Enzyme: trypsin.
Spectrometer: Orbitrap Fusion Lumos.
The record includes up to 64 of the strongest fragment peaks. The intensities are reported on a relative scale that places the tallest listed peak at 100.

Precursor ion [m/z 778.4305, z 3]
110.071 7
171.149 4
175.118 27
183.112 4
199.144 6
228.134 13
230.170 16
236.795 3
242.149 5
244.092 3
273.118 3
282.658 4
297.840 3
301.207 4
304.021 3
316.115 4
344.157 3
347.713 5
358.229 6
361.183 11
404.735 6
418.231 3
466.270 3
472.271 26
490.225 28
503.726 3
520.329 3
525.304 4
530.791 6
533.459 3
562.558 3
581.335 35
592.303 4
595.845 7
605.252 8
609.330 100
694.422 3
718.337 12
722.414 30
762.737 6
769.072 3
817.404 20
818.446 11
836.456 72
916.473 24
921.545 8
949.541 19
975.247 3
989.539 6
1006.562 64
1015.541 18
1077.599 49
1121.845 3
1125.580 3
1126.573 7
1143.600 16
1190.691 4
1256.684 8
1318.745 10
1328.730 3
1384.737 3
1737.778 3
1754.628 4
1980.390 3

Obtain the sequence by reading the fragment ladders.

Converting the precursor at m/z 778.4305 (3+) to neutral mass gives 2332.270 Da.

Beginning at water plus a proton (19.018), read the y ions from the C-terminus:
y1 175.118: +156.100 = R
y ion 361.183: +186.065 = a gap, perhaps W, or A + D, or E + G
y ion 490.225: +129.042 = E
y ion 605.252: +115.027 = D
y ion 718.337: +113.085 = L/I
y ion 817.404: +99.067 = V
y ion 916.473: +99.069 = V
y ion 1015.541: +99.068 = V
y ion 1143.600: +128.059 = Q
y ion 1256.684: +113.084 = L/I
y ion 1384.737: +128.053 = a gap, perhaps Q, or A + G
Intact peptide (MH+) less the final y ion: 948.54 = an unread stretch

b ladder (N-terminus first), start = proton (1.007):
b1 358.229: +357.222 = Q with the terminal +229.16
b2 472.271: +114.042 = N
b3 609.330: +137.059 = H
b4 722.414: +113.084 = L/I
b5 836.456: +114.042 = N
b6 949.541: +113.085 = L/I
b7 1006.562: +57.021 = G
b8 1077.599: +71.037 = A
b9 1190.691: +113.092 = L/I
b10 1318.745: +128.054 = Q

Combined: [TMT6plex]-QNHLNLGALQVVVLDE[186.065 Da]R. These steps give only the mass of each gap. L = Leu or Ile.

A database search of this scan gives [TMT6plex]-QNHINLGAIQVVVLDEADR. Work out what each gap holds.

The gap of 186.065 is AD, calculated 186.064.
The peptide's calculated mass is 2332.270 Da.

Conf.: very high, 99%
Annotation:
- b3, 609.330
- b5, 836.456
- b7, 1006.562
- b8, 1077.599
- a3, 581.335
- b4, 722.414
- y4, 490.225
- y1, 175.118
- b2, 472.271
- y8, 916.473
- y7, 817.404
- b6, 949.541
- y9, 1015.541
- y10, 1143.600
- cleaved tag, 230.170
- int. IN, 228.134
- y6, 718.337
- b5-H2O, 818.446
- y3, 361.183
- b10, 1318.745
- a6, 921.545
- y5, 605.252
- y11, 1256.684
- H immonium, 110.071
- y10-NH3, 1126.573
- b9++, 595.845
- b7-NH3, 989.539
- b1, 358.229
- b8-NH3++, 530.791
- int. VV, 199.144
- int. IQ, 242.149
- int. VV-CO, 171.149
- b9, 1190.691
- b3-NH3, 592.303
- int. DEA, 316.115
- y3-NH3, 344.157
- y10-H2O, 1125.580
- y13, 1384.737
- a4, 694.422
- y2-NH3, 273.118
- b6-H2O++, 466.270